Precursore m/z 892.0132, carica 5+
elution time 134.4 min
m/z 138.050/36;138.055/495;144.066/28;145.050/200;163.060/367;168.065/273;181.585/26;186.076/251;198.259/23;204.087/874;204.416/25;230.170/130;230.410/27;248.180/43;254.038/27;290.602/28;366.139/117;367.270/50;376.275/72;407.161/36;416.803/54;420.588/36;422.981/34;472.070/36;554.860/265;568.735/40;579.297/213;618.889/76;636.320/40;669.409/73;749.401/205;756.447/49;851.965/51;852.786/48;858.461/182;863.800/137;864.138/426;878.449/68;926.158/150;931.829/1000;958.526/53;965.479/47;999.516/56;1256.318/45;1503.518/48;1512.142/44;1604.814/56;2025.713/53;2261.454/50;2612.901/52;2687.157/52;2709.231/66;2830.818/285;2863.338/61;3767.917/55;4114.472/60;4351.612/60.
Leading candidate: (+229.16)-FSDGLESN(+1864.63)SSTQFEVK(+229.16)K(+229.16) picked at isotope +1
Probability: 90%
Alternative assignments: -
Modified residues: a TMT 6/10/11-plex tag on the N-terminus, an N-glycan of composition HexNAc2Hex9 on N8, a TMT 6/10/11-plex tag on K16 and a TMT 6/10/11-plex tag on K17 | Chemical formula: C176[13C]12H303N26[15N]3O92 | Order not fixed by the main ion series: F1-D3, F13-E14
Interpreted peaks: y1 = 376.275, y2++ = 367.270, y3++ = 416.803, y5++ = 554.860, y6++ = 618.889, y7++ = 669.409, y9++ = 756.447, b3 = 579.297, b4 = 636.320, b5 = 749.401, b6 = 878.449, b7 = 965.479, ox HexNAc fragment = 138.055, ox HexNAc fragment = 144.066, ox HexNAc-2H2O = 168.065, ox HexNAc-H2O = 186.076, ox HexNAc = 204.087, ox HexHexNAc = 366.139, Y0+++ = 864.138, Y1+++ = 931.829, Y2+++ = 999.516, cleaved tag = 230.170

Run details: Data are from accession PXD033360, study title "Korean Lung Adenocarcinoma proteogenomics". Taxonomy: Homo sapiens. For digestion, trypsin was used. These are HCD spectra acquired on Q Exactive.